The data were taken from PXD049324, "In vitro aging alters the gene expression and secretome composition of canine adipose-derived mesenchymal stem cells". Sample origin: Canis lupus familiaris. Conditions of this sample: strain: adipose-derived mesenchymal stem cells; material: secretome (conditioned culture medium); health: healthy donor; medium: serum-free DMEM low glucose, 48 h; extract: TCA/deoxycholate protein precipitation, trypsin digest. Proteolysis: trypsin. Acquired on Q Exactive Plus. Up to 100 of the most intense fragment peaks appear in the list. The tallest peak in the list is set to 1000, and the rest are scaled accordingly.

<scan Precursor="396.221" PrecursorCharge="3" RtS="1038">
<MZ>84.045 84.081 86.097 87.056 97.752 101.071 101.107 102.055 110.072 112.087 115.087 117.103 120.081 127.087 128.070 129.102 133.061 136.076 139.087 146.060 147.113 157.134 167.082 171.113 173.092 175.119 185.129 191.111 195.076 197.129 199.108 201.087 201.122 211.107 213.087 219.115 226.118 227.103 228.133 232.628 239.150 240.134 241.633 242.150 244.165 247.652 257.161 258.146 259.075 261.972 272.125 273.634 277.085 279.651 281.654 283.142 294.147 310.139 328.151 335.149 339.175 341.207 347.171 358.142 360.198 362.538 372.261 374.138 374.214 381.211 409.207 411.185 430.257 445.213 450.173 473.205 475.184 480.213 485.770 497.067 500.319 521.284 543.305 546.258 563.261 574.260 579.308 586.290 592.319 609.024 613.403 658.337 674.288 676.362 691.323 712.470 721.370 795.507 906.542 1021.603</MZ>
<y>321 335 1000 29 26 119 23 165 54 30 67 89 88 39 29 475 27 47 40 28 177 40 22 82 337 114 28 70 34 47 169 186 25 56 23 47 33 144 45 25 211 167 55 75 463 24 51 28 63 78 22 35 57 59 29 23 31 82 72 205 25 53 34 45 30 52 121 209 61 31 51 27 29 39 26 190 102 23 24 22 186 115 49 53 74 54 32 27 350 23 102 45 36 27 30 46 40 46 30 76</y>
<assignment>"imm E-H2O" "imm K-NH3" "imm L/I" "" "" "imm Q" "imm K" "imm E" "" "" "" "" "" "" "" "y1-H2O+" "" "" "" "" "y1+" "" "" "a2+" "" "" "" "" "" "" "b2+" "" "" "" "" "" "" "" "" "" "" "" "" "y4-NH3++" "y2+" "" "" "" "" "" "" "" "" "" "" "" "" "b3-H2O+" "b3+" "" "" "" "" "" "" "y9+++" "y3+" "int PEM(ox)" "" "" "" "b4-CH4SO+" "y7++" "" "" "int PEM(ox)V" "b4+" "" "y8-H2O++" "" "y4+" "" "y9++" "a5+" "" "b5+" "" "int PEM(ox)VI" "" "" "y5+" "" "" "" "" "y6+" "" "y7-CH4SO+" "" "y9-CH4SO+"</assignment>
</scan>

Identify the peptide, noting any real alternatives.
* TPEM(ox)VIQKPK (99%)
Likely co-fragmented peptide: AEAFQAR (2+), giving y1+ 175.119, b2+ 201.087, b3+ 272.125, y3+ 374.214, y4+ 521.284, y5+ 592.319